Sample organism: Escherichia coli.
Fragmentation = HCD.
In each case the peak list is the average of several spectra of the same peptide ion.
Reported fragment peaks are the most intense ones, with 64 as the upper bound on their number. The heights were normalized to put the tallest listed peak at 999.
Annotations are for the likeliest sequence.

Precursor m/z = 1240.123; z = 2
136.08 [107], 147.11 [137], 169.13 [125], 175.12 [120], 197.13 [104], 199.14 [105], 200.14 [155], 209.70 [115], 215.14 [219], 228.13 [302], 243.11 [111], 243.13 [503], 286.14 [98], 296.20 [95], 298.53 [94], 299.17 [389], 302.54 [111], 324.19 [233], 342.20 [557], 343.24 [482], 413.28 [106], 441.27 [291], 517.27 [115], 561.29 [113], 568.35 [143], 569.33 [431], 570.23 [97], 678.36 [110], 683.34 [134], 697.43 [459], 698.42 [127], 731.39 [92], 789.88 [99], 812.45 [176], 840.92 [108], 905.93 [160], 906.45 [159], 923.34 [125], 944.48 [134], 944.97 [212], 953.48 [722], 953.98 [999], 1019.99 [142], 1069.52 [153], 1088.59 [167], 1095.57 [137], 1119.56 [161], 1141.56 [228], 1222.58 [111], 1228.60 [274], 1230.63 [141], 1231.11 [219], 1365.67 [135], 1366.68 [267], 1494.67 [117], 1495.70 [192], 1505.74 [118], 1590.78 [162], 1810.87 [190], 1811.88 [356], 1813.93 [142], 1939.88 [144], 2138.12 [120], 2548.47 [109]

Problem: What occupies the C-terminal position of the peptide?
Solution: It is lysine (K).

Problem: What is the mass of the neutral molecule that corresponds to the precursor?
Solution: 2478.231 Da, where the mass equals 2 times (m/z − 1.00728).

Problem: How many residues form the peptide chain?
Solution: Number of residues: 21.

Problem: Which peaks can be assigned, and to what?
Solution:
y1	147.11
y3	343.24
y5	569.33
y6	697.43
y7	812.45
y9	1088.59
y11	1366.68
y13	1590.78
y15	1810.87
y15++	905.93
y16	1939.88
y17++	1019.99
y18++	1069.52
b2	243.13
b3	342.20
b4	441.27
b3-H2O	324.19
b10-H2O	1095.57
a2	215.14
a4	413.28
prec-H2O++	1231.11
int. PV-CO	169.13
int. PV	197.13
int. VV	199.14
int. VEG	286.14
imm. Y	136.08
y6 iso1	698.42
y15++ iso1	906.45
y15 iso1	1811.88

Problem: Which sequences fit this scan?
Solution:
* ELVVVEGYSHYDLYDKPEPVK [99%]

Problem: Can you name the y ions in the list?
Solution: y1, y3, y5, y6, y7, y9, y11, y13, y15, y16, y17 and y18.

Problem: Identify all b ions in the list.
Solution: b2, b3 and b4.

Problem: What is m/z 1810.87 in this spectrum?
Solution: It is y15 at m/z 1810.87: the last 15 residues (GYSHYDLYDKPEPVK), charge 1+.